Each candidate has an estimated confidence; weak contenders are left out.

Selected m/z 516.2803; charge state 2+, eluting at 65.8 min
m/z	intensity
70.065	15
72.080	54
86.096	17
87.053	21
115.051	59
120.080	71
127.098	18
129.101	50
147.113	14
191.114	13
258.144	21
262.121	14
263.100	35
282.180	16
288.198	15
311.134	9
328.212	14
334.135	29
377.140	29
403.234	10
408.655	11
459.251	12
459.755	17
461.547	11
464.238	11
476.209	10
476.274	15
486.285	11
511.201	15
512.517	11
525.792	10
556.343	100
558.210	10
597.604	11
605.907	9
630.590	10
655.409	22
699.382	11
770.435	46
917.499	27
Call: [Carbamyl]-AFDVPAIQK - 75%
Precursor neutral mass: 1030.546 Da
What each peak is:
ion	m/z
immonium P	70.065
immonium V	72.080
immonium L/I	86.096
a1	87.053
b1	115.051
immonium F	120.080
y1-H2O	129.101
y1	147.113
y2-NH3	258.144
b2	262.121
internal FD	263.100
internal PAI	282.180
y6++	328.212
b3	377.140
y8++	459.251
b4	476.209
y5	556.343
y6	655.409
y7	770.435
y8	917.499

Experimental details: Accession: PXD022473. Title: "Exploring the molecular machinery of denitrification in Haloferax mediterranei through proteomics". Sample organism: Haloferax mediterranei ATCC 33500. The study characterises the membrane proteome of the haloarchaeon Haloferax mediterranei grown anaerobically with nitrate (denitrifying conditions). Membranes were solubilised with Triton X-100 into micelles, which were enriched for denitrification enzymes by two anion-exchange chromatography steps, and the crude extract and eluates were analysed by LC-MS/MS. The sample: strain: R-4 (ATCC 33500); material: membrane fraction (detergent micelles); genotype: wild type; treatment: anaerobic with 50 mM nitrate (denitrifying); time: 6 days anaerobic incubation; medium: 20% salt water with 0.5% yeast extract; extract: Triton X-100 solubilised membrane proteins; method: reversed-phase peptide LC, positive ESI QTOF, Auto MS/MS. Enzyme used for proteolysis: trypsin. Fragmentation was done with CID.